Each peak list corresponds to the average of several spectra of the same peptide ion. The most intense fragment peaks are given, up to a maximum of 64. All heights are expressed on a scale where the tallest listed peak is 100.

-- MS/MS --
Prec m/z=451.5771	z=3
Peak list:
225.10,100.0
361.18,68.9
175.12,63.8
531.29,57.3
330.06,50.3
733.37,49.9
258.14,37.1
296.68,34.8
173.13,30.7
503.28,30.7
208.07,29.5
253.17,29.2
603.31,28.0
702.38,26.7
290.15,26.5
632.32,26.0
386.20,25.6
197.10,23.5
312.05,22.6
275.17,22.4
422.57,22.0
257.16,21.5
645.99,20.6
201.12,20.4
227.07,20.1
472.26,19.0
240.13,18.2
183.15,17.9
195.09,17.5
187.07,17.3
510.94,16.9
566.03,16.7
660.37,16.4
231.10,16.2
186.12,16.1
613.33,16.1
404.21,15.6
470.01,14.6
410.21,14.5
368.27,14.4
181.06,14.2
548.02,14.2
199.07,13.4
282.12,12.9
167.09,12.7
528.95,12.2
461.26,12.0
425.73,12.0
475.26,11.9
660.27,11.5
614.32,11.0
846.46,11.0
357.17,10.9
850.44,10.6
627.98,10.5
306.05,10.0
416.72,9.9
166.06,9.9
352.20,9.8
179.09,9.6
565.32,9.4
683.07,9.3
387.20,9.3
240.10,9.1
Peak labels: {"197.10": "a2", "225.10": "b2", "257.16": "y2-H2O", "258.14": "y2-NH3", "275.17": "y2", "282.12": "b3", "352.20": "b7-H2O^2", "357.17": "internal VEQ", "386.20": "y3-H2O", "387.20": "y3-H2O+i", "404.21": "y3", "410.21": "b4", "416.72": "b8-H2O^2", "422.57": "y11^3", "425.73": "b8^2", "472.26": "y8^2", "475.26": "b9^2", "503.28": "y4", "614.32": "y5-H2O", "632.32": "y5", "733.37": "y6", "846.46": "y7", "850.44": "b8"}
Proposed sequence: SHGKPLTEVEQK
Certainty: high
Modified residues: none
Formula: C58H97N17O20
Monoisotopic mass: 1351.7096 Da
Share of listed intensity explained: 37%
Order not shown by the fragments: Q11-K12

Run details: The specimen is from Escherichia coli. Fragmentation mode: HCD.